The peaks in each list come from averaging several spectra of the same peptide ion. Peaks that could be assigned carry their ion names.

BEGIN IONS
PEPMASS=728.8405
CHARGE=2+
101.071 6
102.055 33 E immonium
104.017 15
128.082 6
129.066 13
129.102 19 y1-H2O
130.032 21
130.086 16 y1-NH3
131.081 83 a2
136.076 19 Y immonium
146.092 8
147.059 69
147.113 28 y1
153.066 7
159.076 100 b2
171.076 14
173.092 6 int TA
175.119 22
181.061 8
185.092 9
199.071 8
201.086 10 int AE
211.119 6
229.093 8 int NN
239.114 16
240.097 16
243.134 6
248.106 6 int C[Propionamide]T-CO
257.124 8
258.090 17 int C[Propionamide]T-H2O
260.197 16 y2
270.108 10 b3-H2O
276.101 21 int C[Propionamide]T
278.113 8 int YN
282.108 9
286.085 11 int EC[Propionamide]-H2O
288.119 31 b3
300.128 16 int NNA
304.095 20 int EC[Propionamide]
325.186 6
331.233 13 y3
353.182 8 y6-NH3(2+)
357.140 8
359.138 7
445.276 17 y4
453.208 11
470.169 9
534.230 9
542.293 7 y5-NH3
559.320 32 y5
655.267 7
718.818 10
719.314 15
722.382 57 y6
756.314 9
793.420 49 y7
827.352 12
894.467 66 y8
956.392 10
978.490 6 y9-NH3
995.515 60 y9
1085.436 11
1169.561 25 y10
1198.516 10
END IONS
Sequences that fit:
- SAEC[Propionamide]TTAYNNALK: very high
Modifications: propionamide on C4
Molecular formula: C60H97N17O23S
Theoretical neutral mass: 1455.6664 Da
Intensity explained: 67%
Source protein: UPF0441 protein YgiB (ygiB, P0ADT2)
Species: Escherichia coli

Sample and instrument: Taxonomy: Escherichia coli. MS/MS fragmentation: HCD.